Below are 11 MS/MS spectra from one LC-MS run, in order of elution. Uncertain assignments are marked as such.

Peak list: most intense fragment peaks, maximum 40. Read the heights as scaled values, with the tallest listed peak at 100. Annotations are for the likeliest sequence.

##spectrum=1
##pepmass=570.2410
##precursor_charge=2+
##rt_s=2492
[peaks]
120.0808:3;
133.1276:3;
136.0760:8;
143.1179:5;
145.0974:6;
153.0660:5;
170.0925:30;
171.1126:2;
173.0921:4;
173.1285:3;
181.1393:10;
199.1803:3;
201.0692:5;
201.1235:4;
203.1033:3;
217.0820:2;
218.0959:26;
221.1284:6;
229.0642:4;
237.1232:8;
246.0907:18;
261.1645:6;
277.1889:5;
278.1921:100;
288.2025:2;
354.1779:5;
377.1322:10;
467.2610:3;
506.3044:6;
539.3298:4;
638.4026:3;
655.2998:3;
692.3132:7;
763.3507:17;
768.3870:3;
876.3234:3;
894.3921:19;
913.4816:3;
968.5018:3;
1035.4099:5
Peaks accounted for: y1 181.1393, y2 278.1921, y5 692.3132, y6 763.3507, y7 894.3921, b2 246.0907, b3 377.1322, y2-NH3 261.1645, b2-NH3 229.0642, a2 218.0959
Possible identities: {"NMMAAC[+125.0477]DPR[+6.0201]": "85%"}

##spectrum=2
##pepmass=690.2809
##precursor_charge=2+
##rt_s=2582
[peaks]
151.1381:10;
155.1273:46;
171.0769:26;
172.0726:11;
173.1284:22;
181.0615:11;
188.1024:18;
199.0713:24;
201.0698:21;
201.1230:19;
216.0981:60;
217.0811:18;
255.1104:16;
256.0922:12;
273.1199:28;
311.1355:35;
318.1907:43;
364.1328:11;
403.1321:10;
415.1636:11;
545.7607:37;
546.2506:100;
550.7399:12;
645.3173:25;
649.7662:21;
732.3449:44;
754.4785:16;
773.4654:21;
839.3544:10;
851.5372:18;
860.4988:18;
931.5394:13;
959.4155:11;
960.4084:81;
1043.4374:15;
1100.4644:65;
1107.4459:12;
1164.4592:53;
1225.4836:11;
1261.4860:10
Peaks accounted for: y1 155.1273, y2 318.1907, y3 546.2506, y4 645.3173, y5 732.3449, y6 960.4084, y7 1107.4459, y8 1164.4592, b2 216.0981, b3 273.1199, y7-CH4SO 1043.4374, y8-CH4SO 1100.4644, y9-NH3 1261.4860, b2-NH3 199.0713, b3-H2O 255.1104, b3-NH3 256.0922, b4-NH3 403.1321, a2 188.1024, int. NG 172.0726, int. C[+125.0477]SV 415.1636
Possible identities: {"TNGM[+15.9949]C[+125.0477]SVC[+125.0477]YK[+8.0142]": "90%"}

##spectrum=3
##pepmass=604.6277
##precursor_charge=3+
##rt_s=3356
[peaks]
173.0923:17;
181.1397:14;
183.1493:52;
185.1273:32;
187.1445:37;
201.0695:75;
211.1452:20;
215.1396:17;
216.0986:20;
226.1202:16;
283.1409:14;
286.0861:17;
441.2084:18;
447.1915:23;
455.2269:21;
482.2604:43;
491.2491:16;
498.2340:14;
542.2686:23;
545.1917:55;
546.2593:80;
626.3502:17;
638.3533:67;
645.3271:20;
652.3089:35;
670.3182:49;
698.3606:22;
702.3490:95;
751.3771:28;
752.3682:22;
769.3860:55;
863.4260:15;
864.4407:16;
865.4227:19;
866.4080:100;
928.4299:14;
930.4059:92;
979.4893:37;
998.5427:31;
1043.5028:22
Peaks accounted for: y1 185.1273, y3 447.1915, y4 546.2593, y5 645.3271, y6 702.3490, y7 930.4059, b2 173.0923, b5 455.2269, b7 670.3182, b8 769.3860, y4-CH4SO 482.2604, y6-CH4SO 638.3533, y7-CH4SO 866.4080, y8-CH4SO 979.4893, b7-H2O 652.3089, b8-H2O 751.3771, int. QS 216.0986, int. PQ 226.1202, int. GPQ 283.1409, int. C[+125.0477]G 286.0861, int. PQSQ 441.2084
Possible identities: {"TAGPQSQVLC[+125.0477]GVVM[+15.9949]DR[+10.0083]": "90%"}

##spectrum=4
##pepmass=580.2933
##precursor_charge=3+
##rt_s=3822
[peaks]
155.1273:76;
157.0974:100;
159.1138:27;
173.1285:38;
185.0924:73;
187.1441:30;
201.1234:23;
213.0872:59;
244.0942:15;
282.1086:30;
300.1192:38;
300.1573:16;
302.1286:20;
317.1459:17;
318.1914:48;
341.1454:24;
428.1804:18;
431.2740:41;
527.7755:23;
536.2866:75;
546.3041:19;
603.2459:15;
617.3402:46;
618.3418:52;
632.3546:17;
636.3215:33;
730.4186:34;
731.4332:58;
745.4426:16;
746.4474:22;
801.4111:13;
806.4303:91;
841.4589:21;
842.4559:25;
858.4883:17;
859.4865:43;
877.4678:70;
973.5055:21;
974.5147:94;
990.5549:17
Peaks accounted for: y4 636.3215, y6 806.4303, y7 877.4678, y8 990.5549, y8-NH3 973.5055, b6-H2O 603.2459, a2 159.1138
Possible identities: {"SVM[+15.9949]DATQIAGLNC[+125.0477]LR[+6.0201]": "85%"}

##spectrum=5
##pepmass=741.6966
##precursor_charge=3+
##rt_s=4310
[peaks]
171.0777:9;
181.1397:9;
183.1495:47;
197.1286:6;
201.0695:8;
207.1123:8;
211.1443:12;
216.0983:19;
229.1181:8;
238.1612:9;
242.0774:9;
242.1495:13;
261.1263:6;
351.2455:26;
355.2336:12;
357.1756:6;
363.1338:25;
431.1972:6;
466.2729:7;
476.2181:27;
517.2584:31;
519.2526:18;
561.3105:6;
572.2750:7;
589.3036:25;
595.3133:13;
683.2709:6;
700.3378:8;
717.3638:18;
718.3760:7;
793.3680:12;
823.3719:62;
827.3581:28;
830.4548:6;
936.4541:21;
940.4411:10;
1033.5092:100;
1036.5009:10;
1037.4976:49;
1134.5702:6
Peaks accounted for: y1 181.1397, y2 238.1612, y3 351.2455, y4 466.2729, y5 595.3133, y6 823.3719, y7 936.4541, y8 1033.5092, y8²⁺ 517.2584, b2 216.0983, b3 363.1338, b4 476.2181, b5 589.3036, b6 717.3638, b5-NH3 572.2750, b6-NH3 700.3378, a5 561.3105, int. PI-CO 183.1495, int. PI 211.1443, int. LD 229.1181, int. LQ 242.1495, int. M[+15.9949]L 261.1263, int. LLQ 355.2336, int. QLD 357.1756, int. PIC[+125.0477]ED 683.2709
Possible identities: {"TNM[+15.9949]LLQLDGSTPIC[+125.0477]EDIGR[+6.0201]": "90%"}

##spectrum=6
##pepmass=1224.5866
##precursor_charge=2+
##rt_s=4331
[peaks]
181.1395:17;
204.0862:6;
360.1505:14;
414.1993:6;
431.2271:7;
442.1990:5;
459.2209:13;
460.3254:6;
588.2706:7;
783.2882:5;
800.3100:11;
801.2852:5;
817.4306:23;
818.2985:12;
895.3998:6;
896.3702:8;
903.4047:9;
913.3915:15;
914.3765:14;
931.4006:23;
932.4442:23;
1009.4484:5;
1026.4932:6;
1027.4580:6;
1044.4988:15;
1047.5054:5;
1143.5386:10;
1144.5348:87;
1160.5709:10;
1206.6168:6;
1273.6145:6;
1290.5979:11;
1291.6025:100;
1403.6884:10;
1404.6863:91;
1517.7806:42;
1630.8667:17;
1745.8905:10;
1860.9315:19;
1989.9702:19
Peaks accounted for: y1 181.1395, y3 460.3254, y5 817.4306, y6 932.4442, y8 1144.5348, y9 1291.6025, y10 1404.6863, y11 1517.7806, y12 1630.8667, y13 1745.8905, y14 1860.9315, y15 1989.9702, b4 360.1505, b5 459.2209, b6 588.2706, b9 931.4006, b10 1044.4988, y9-H2O 1273.6145, b5-NH3 442.1990, b8-H2O 800.3100, b8-NH3 801.2852, b9-H2O 913.3915, b9-NH3 914.3765, b10-H2O 1026.4932, b10-NH3 1027.4580, a5 431.2271, a9 903.4047
Possible identities: {"TSGNVEDDLIIFPDDC[+125.0477]EFK[+4.0251]R[+6.0201]": "90%"}

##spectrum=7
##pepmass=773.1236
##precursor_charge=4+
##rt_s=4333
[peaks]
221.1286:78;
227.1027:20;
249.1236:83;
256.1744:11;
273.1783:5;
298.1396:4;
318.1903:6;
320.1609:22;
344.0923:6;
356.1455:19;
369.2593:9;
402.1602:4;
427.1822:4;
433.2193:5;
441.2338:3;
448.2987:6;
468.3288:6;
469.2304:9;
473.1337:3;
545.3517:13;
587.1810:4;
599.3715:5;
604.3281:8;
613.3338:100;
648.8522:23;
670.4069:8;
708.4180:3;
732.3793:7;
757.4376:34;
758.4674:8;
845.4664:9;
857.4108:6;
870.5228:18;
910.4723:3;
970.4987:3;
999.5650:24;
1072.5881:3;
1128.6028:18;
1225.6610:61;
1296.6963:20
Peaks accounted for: y4 448.2987, y5 545.3517, y5²⁺ 273.1783, y6 708.4180, y8 910.4723, b5 402.1602
Possible identities: {"SGDAAIVDM[+15.9949]VPGK[+4.0251]PMC[+125.0477]VESFSDYPPLGR[+6.0201]": "30%", "SGDAAIVDMVPGK[+4.0251]PM[+15.9949]C[+125.0477]VESFSDYPPLGR[+6.0201]": "30%"}

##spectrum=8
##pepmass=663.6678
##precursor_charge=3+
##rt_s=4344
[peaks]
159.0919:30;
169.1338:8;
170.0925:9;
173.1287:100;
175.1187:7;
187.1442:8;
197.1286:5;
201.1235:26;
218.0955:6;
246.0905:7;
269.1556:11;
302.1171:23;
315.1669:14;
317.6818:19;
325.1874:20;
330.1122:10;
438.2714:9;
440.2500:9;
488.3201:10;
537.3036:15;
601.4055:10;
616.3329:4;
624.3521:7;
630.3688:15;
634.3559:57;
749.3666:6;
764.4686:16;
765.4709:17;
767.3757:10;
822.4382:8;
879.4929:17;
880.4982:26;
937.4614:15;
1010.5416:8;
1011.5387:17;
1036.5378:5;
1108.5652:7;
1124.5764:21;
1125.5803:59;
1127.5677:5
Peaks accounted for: y4 440.2500, y5 537.3036, y5²⁺ 269.1556, y6 634.3559, y6²⁺ 317.6818, y8 822.4382, y9 937.4614, y10 1036.5378, b2 330.1122, b6 767.3757, y3-H2O 325.1874, b6-H2O 749.3666, a2 302.1171, int. PVQL 438.2714, int. PVQLW 624.3521, immonium W 159.0919
Possible identities: {"TC[+125.0477]PVQLWVDSTPPPGTR[+10.0083]": "90%"}

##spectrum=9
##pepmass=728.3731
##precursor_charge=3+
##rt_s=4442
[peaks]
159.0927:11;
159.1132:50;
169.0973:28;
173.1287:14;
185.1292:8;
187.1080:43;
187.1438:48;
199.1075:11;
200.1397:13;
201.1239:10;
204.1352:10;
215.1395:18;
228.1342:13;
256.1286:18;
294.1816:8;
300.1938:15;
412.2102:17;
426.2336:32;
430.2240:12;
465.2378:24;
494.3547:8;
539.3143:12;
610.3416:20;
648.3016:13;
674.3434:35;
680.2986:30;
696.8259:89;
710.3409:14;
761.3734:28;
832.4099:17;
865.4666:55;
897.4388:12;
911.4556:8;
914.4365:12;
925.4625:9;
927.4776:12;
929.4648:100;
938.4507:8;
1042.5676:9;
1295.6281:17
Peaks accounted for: y3 430.2240, y5 674.3434, y6 761.3734, y7 832.4099, y8 929.4648, y8²⁺ 465.2378, y9 1042.5676, b2 187.1080, b3 300.1938, b8 914.4365, y3-H2O 412.2102, y5-CH4SO 610.3416, y8-CH4SO 865.4666, y8-H2O 911.4556, b2-H2O 169.0973, a2 159.1132, int. TI-CO 187.1438, int. TP 199.1075, int. IN-CO 200.1397, int. TI 215.1395, int. IN 228.1342, int. PAS 256.1286, int. PTIN 426.2336
Possible identities: {"SVLC[+125.0477]STPTINIPASPFM[+15.9949]QK[+8.0142]": "90%"}

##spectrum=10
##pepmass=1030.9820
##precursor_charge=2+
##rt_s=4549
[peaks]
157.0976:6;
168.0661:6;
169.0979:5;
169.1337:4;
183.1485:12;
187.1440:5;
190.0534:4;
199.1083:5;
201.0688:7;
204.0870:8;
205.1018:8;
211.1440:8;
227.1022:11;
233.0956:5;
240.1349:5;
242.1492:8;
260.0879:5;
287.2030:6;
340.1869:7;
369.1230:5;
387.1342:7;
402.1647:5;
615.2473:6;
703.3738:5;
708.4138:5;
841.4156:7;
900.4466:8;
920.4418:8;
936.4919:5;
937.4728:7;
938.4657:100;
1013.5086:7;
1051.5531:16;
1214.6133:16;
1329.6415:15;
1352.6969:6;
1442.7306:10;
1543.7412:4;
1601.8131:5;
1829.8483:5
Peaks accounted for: y2 242.1492, y7 841.4156, y8 938.4657, y9 1051.5531, y10 1214.6133, y11 1329.6415, y12 1442.7306, b2 233.0956, a2 205.1018, int. LP-CO 183.1485, int. PE-CO 199.1083, int. LP 211.1440, int. PE 227.1022, int. C[+125.0477]GT-H2O 369.1230, int. C[+125.0477]GT 387.1342
Possible identities: {"TMC[+125.0477]GTLDYLPPEMIEGR[+10.0083]": "90%"}

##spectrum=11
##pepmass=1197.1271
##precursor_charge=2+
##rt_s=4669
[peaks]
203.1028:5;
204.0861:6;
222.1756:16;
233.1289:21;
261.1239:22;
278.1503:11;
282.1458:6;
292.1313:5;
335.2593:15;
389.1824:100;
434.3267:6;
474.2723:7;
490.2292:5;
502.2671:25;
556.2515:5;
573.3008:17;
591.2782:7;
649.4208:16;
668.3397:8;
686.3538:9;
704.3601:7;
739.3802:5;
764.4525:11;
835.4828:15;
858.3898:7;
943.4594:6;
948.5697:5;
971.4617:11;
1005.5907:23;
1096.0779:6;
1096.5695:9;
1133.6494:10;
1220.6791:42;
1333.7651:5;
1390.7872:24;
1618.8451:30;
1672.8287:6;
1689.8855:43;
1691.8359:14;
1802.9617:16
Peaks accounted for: y2 222.1756, y3 335.2593, y4 434.3267, y6 649.4208, y7 764.4525, y8 835.4828, y9 948.5697, y10 1005.5907, y11 1133.6494, y12 1220.6791, y13 1333.7651, y14 1390.7872, y15 1618.8451, y16 1689.8855, y17 1802.9617, y20²⁺ 1096.0779, b2 203.1028, b5 591.2782, b6 704.3601, b3-H2O 282.1458, b6-H2O 686.3538, int. PY-CO 233.1289, int. PY 261.1239, int. YQ 292.1313, int. PYQ 389.1824, int. TPYQ 490.2292, int. PYQI 502.2671, int. PYQIA 573.3008
Possible identities: {"TTPYQIAC[+125.0477]GISQGLADNTVIAK[+4.0251]": "90%"}

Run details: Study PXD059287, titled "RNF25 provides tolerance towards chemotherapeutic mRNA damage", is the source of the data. This one is from Homo sapiens. Sample details: strain: HAP1; material: cells; dose: 5 µM; time: 4 hours; extract: diGly (ubiquitin remnant) peptide enrichment. Peptides were generated by digestion with trypsin. Note that the data were acquired on Q Exactive Plus with HCD fragmentation.